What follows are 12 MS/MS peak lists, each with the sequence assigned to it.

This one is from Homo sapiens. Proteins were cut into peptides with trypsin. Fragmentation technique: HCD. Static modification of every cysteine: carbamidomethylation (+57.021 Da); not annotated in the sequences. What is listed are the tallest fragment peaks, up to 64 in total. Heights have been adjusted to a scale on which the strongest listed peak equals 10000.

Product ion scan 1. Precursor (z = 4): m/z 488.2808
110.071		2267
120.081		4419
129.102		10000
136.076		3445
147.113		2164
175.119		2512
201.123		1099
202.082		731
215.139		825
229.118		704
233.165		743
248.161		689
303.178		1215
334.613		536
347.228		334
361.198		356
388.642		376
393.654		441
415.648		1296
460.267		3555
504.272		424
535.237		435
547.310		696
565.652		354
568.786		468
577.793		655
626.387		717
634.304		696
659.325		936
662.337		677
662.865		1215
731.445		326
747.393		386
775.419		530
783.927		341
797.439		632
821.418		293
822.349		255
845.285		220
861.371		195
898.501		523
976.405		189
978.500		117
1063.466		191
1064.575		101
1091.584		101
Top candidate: AALKLEPSNKTIHAELSK
Confidence: 90%
Other candidates: n/a
Elemental formula: C86H148N24O27
Error: -0.2 ppm
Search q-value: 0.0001
From protein: Peptidyl-prolyl cis-trans isomerase FKBP8 (FKBP8, Q14318)
Position in protein: 331-348
Assignments: 147.113 = y1; 347.228 = y3; 547.310 = y5; 898.501 = y8; 662.865 = y12++; 783.927 = y14++; 565.652 = y15+++; 626.387 = b6; 129.102 = y1-H2O; 775.419 = y14-NH3++; 110.071 = imm H

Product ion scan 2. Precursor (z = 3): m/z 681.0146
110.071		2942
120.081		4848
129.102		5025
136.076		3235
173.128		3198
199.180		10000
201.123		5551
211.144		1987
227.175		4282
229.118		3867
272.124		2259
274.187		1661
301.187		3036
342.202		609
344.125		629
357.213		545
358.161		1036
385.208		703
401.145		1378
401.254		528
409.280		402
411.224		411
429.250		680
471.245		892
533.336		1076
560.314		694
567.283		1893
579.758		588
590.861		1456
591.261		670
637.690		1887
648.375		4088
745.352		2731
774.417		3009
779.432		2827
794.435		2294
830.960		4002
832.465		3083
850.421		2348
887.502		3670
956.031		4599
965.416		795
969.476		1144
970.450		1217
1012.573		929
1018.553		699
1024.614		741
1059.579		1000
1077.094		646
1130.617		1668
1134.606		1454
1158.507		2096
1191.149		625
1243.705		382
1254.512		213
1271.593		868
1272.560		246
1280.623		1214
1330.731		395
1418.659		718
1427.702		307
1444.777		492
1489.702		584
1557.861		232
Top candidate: EVLPLAFLGMHEIADEEK
Confidence: 90%
Other candidates: n/a
Elemental formula: C92H145N21O29S
Error: -0.9 ppm
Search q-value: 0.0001
From protein: Proteasome adapter and scaffold protein ECM29 (ECPAS, Q5VYK3)
Position in protein: 1480-1497
Assignments: 591.261 = y5; 970.450 = y8; 1158.507 = y10; 579.758 = y10++; 1271.593 = y11; 1418.659 = y12; 1489.702 = y13; 745.352 = y13++; 850.421 = y15++; 567.283 = y15+++; 229.118 = b2; 342.202 = b3; 129.102 = y1-H2O; 201.123 = a2; 429.250 = PLAF internal; 110.071 = imm H; 120.081 = imm F

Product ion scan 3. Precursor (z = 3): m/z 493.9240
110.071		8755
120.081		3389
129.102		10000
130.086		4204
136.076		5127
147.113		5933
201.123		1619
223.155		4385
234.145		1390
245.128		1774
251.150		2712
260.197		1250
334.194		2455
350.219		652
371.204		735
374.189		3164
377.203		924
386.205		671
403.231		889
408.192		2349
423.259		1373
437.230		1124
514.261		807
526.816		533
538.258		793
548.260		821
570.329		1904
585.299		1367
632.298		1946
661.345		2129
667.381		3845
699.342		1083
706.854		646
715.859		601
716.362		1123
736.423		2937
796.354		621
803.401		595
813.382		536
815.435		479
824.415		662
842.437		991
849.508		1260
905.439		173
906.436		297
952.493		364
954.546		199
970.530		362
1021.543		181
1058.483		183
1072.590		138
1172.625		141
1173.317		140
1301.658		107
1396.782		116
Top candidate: KQEQANNPFYIK
Confidence: 99%
Other candidates: n/a
Elemental formula: C67H102N18O20
Error: -1.1 ppm
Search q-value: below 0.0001
From protein: AP-3 complex subunit delta-1 (AP3D1, O14617)
Position in protein: 673-684
Assignments: 147.113 = y1; 260.197 = y2; 423.259 = y3; 570.329 = y4; 667.381 = y5; 334.194 = y5++; 386.205 = b3; 514.261 = b4; 585.299 = b5; 699.342 = b6; 813.382 = b7; 129.102 = y1-H2O; 130.086 = y1-NH3; 120.081 = b2-H2O++; 796.354 = b7-NH3; 408.192 = PFY internal; 136.076 = imm Y

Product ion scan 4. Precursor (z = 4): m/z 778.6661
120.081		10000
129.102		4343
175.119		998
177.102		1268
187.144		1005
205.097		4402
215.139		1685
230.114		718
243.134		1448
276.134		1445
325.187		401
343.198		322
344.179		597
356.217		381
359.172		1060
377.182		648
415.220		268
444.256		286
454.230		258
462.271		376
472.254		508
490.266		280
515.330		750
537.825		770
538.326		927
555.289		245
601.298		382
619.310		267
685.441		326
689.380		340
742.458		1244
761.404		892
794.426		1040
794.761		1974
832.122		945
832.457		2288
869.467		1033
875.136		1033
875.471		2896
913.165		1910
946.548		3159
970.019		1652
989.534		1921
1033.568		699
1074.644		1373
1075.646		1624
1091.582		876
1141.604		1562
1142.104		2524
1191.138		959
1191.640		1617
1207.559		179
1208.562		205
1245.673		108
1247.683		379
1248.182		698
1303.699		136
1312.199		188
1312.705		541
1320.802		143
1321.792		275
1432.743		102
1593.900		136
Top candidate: FGATLEIVTDKSQEGSQFVKGFGGIGGILR
Confidence: 90%
Other candidates: n/a
Elemental formula: C140H223N37O43
Error: -1.5 ppm
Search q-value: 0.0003
From protein: Eukaryotic peptide chain release factor subunit 1 (ETF1, P62495)
Position in protein: 385-414
Assignments: 175.119 = y1; 515.330 = y5; 685.441 = y7; 742.458 = y8; 946.548 = y10; 1074.644 = y11; 537.825 = y11++; 205.097 = b2; 276.134 = b3; 377.182 = b4; 490.266 = b5; 619.310 = b6; 359.172 = b4-H2O; 472.254 = b5-H2O; 601.298 = b6-H2O; 177.102 = a2; 462.271 = a5; 230.114 = GAT internal; 343.198 = GATL internal; 356.217 = LEI internal; 415.220 = ATLE internal; 120.081 = imm F; 538.326 = y11++ M+1; 1075.646 = y11 M+1

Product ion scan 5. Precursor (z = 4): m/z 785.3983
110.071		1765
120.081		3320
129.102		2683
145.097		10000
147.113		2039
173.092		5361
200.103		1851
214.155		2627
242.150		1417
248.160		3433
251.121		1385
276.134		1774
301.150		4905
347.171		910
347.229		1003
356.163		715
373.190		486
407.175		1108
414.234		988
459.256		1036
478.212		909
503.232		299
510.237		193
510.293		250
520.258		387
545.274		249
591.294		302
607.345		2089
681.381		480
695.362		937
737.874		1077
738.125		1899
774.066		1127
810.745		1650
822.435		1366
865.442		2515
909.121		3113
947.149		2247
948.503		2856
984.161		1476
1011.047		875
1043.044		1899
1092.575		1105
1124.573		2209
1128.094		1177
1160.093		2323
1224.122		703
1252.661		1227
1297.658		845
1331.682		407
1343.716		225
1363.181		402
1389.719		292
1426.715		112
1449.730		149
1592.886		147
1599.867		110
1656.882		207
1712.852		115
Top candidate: TAQIMFQAYGDKQGPLHGM[Oxidation]LINTPYVTK
Confidence: 99%
Other candidates: n/a
Elemental formula: C141H220N36O41S2
Error: -1.2 ppm
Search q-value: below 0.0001
From protein: Acetyl-CoA carboxylase 1 (ACACA, Q13085)
Position in protein: 1553-1580
Assignments: 147.113 = y1; 248.160 = y2; 347.229 = y3; 510.293 = y4; 607.345 = y5; 822.435 = y7; 1252.661 = y11; 1389.719 = y12; 695.362 = y12++; 1599.867 = y14; 1656.882 = y15; 1043.044 = y19++; 1124.573 = y20++; 1160.093 = y21++; 1224.122 = y22++; 1297.658 = y23++; 865.442 = y23+++; 1363.181 = y24++; 909.121 = y24+++; 173.092 = b2; 301.150 = b3; 414.234 = b4; 545.274 = b5; 129.102 = y1-H2O; 459.256 = y8-H2O++; 1592.886 = y15-CH4SO; 948.503 = y17-NH3++; 1011.047 = y19-CH4SO++; 1092.575 = y20-CH4SO++; 1128.094 = y21-CH4SO++; 145.097 = a2; 200.103 = AQ internal; 214.155 = QI-CO internal; 242.150 = QI internal; 276.134 = FQ internal; 347.171 = FQA internal; 373.190 = QIM internal; 407.175 = MFQ internal; 478.212 = MFQA internal; 510.237 = FQAY internal; 520.258 = QIMF internal; 110.071 = imm H; 120.081 = imm F

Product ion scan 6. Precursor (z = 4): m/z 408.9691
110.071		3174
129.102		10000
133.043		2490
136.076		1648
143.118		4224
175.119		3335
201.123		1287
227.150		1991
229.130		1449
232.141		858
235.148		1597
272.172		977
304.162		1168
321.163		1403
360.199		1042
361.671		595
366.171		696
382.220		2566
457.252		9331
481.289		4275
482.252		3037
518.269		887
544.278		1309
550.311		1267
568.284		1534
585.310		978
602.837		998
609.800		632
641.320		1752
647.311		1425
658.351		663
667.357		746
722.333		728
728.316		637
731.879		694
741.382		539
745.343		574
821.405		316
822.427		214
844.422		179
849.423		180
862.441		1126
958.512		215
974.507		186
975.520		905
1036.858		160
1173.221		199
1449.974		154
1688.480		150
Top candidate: AVEETKLSKENQTR
Confidence: 99%
Other candidates: n/a
Elemental formula: C67H117N21O26
Error: -0.3 ppm
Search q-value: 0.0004
From protein: Sarcolemmal membrane-associated protein (SLMAP, Q14BN4)
Position in protein: 428-441
Assignments: 175.119 = y1; 518.269 = y4; 647.311 = y5; 862.441 = y7; 975.520 = y8; 602.837 = y10++; 667.357 = y11++; 731.879 = y12++; 844.422 = y7-H2O; 641.320 = b6-NH3; 321.163 = b6-NH3++; 143.118 = a2

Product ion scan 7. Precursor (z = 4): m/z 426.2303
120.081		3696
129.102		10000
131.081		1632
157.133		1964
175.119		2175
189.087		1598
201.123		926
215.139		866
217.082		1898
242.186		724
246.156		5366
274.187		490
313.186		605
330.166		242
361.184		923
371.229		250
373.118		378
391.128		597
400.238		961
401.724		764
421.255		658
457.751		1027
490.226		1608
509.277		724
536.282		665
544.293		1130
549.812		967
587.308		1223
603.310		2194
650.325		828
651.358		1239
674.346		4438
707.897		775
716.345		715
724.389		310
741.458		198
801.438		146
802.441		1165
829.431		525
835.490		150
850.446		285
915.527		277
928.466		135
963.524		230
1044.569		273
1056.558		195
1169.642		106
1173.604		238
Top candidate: ASELKEEIKALEDAR
Confidence: 99%
Other candidates: n/a
Elemental formula: C72H124N20O27
Error: -1.4 ppm
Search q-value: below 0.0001
From protein: Condensin complex subunit 3 (NCAPG, Q9BPX3)
Position in protein: 518-532
Assignments: 175.119 = y1; 246.156 = y2; 361.184 = y3; 490.226 = y4; 603.310 = y5; 674.346 = y6; 802.441 = y7; 401.724 = y7++; 915.527 = y8; 1044.569 = y9; 1173.604 = y10; 587.308 = y10++; 651.358 = y11++; 707.897 = y12++; 544.293 = y14+++; 131.081 = a2; 189.087 = SE-CO internal; 217.082 = SE internal; 242.186 = LK internal; 330.166 = SEL internal; 371.229 = ELK internal

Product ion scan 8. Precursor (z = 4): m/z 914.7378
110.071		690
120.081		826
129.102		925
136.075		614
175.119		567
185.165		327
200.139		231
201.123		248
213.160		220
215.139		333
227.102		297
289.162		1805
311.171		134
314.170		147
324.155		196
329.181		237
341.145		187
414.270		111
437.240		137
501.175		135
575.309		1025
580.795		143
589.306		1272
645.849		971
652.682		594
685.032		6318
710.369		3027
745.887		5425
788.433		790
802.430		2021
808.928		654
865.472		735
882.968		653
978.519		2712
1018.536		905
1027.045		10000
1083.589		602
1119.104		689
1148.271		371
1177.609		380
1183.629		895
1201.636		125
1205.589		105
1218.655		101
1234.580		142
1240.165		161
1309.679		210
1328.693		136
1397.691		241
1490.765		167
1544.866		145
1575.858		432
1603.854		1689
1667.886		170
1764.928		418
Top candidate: LTNLNVDRNHLEALPPEIGGCVALSVLSLRDNR
Confidence: 90%
Other candidates: n/a
Elemental formula: C156H263N49O50S
Error: -1.2 ppm
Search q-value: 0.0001
From protein: Protein scribble homolog (SCRIB, Q14160)
Position in protein: 314-346
Assignments: 175.119 = y1; 289.162 = y2; 808.928 = y15++; 865.472 = y16++; 978.519 = y18++; 652.682 = y18+++; 1027.045 = y19++; 685.032 = y19+++; 1083.589 = y20++; 1119.104 = y21++; 1183.629 = y22++; 1240.165 = y23++; 215.139 = b2; 329.181 = b3; 1177.609 = b10; 589.306 = b10++; 645.849 = b11++; 710.369 = b12++; 1490.765 = b13; 745.887 = b13++; 1603.854 = b14; 802.430 = b14++; 1018.536 = y19-NH3++; 311.171 = b3-H2O; 580.795 = b10-NH3++; 1575.858 = a14; 185.165 = VL-CO internal; 201.123 = LS internal; 213.160 = VL internal; 227.102 = PE internal; 314.170 = LEA internal; 324.155 = PPE internal; 437.240 = LPPE internal; 110.071 = imm H

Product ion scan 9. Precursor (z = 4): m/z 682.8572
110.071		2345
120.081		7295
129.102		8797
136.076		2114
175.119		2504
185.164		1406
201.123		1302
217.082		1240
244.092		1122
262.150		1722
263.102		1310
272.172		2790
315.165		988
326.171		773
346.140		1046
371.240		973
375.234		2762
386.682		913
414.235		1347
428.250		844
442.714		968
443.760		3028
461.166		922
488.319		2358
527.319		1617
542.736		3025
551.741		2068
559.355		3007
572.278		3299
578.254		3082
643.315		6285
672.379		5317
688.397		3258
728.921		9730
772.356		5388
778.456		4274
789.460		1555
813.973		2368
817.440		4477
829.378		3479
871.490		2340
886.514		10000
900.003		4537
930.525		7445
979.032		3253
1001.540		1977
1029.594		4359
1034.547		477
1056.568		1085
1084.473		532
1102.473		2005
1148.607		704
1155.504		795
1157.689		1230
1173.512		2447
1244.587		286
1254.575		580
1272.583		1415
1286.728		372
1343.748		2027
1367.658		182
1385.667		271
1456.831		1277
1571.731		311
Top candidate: ARETGGAEGTGDAVLGEKVLEEALLSR
Confidence: 99%
Other candidates: n/a
Elemental formula: C114H194N34O43
Error: -1.5 ppm
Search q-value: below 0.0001
From protein: A-kinase anchor protein 1, mitochondrial (AKAP1, Q92667)
Position in protein: 196-222
Assignments: 175.119 = y1; 262.150 = y2; 375.234 = y3; 488.319 = y4; 559.355 = y5; 688.397 = y6; 817.440 = y7; 930.525 = y8; 1029.594 = y9; 1157.689 = y10; 1286.728 = y11; 1343.748 = y12; 672.379 = y12++; 1456.831 = y13; 728.921 = y13++; 778.456 = y14++; 813.973 = y15++; 871.490 = y16++; 900.003 = y17++; 979.032 = y19++; 572.278 = b6; 643.315 = b7; 772.356 = b8; 386.682 = b8++; 829.378 = b9; 1102.473 = b12; 551.741 = b12++; 1173.512 = b13; 1272.583 = b14; 1385.667 = b15; 1571.731 = b17; 1034.547 = y20-H2O++; 1084.473 = b12-H2O; 542.736 = b12-H2O++; 1155.504 = b13-H2O; 578.254 = b13-H2O++; 1254.575 = b14-H2O; 1367.658 = b15-H2O; 1244.587 = a14; 201.123 = LS internal; 244.092 = GDA internal; 315.165 = GEK internal; 414.235 = GEKV internal; 428.250 = LGEK internal

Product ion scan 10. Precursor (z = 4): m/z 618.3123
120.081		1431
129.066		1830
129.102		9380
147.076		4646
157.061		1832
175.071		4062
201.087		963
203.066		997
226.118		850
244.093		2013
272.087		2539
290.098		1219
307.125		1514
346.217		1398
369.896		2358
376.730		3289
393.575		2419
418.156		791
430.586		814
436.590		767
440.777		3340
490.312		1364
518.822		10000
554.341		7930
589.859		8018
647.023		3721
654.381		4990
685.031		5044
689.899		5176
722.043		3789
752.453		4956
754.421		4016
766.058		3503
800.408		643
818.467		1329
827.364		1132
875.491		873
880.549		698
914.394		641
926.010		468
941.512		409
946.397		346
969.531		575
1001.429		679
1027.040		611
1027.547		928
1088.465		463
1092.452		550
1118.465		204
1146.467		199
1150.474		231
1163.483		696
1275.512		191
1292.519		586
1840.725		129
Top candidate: SSDQDSTNKEAEAAGVKPAGVRPR
Confidence: 99%
Other candidates: n/a
Elemental formula: C100H168N34O39
Error: -0.3 ppm
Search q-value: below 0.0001
From protein: Ankyrin repeat and SAM domain-containing protein 1A (ANKS1A, Q92625)
Position in protein: 381-404
Assignments: 752.453 = y7; 376.730 = y7++; 880.549 = y8; 440.777 = y8++; 490.312 = y9++; 518.822 = y10++; 346.217 = y10+++; 554.341 = y11++; 369.896 = y11+++; 589.859 = y12++; 393.575 = y12+++; 654.381 = y13++; 436.590 = y13+++; 689.899 = y14++; 754.421 = y15++; 818.467 = y16++; 875.491 = y17++; 926.010 = y18++; 969.531 = y19++; 1027.040 = y20++; 685.031 = y20+++; 175.071 = b2; 290.098 = b3; 418.156 = b4; 1092.452 = b10; 1163.483 = b11; 1292.519 = b12; 157.061 = b2-H2O; 272.087 = b3-H2O; 147.076 = a2; 129.066 = AG internal; 201.087 = EA internal; 203.066 = SD internal; 226.118 = PAG internal; 244.093 = DQ internal; 1027.547 = y20++ M+1

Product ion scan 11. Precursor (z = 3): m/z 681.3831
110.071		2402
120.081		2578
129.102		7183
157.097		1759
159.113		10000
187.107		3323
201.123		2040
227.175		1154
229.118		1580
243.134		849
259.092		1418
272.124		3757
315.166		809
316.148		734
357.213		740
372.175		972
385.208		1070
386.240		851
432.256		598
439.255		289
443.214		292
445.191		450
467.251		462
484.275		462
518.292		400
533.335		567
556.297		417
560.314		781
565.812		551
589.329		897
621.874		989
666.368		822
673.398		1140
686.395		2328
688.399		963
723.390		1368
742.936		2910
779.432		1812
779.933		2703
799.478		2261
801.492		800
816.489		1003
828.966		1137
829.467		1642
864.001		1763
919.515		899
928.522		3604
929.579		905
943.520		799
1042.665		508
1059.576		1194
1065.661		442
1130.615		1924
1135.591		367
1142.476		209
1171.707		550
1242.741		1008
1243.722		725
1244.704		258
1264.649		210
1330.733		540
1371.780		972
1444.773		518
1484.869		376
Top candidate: SVEELLEAELLKVANKEK
Confidence: 99%
Other candidates: n/a
Elemental formula: C90H156N22O31
Error: -1.6 ppm
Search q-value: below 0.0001
From protein: Kinectin (KTN1, Q86UP2)
Position in protein: 812-829
Assignments: 518.292 = y4; 589.329 = y5; 688.399 = y6; 816.489 = y7; 929.579 = y8; 1042.665 = y9; 1171.707 = y10; 1242.741 = y11; 621.874 = y11++; 1371.780 = y12; 686.395 = y12++; 1484.869 = y13; 742.936 = y13++; 799.478 = y14++; 864.001 = y15++; 928.522 = y16++; 187.107 = b2; 316.148 = b3; 445.191 = b4; 129.102 = y1-H2O; 386.240 = y3-H2O; 919.515 = y16-H2O++; 159.113 = a2; 201.123 = VE-CO internal; 227.175 = LL internal; 229.118 = VE internal; 243.134 = EL internal; 259.092 = EE internal; 372.175 = EEL internal; 443.214 = LEAE internal

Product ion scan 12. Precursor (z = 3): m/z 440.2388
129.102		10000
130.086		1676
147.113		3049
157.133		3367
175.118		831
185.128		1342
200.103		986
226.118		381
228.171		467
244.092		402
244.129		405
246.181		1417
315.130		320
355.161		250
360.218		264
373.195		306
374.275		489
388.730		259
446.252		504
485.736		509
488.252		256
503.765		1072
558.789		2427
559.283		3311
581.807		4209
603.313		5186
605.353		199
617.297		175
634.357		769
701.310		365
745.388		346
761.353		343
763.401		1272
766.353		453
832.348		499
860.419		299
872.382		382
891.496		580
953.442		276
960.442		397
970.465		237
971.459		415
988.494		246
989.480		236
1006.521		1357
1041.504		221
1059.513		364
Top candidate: LAQDKEEMKVK
Confidence: 99%
Other candidates: n/a
Elemental formula: C56H99N15O19S
Error: -1.3 ppm
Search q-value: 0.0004
From protein: Golgin subfamily A member 2 (GOLGA2, Q08379)
Position in protein: 871-881
Assignments: 147.113 = y1; 246.181 = y2; 374.275 = y3; 634.357 = y5; 763.401 = y6; 891.496 = y7; 446.252 = y7++; 1006.521 = y8; 503.765 = y8++; 603.313 = y10++; 185.128 = b2; 129.102 = y1-H2O; 130.086 = y1-NH3; 228.171 = y2-H2O; 745.388 = y6-H2O; 373.195 = y6-H2O++; 558.789 = y9-H2O++; 559.283 = y9-NH3++; 157.133 = a2; 200.103 = AQ internal; 244.092 = QD internal; 244.129 = DK internal; 315.130 = AQD internal; 488.252 = EMKV internal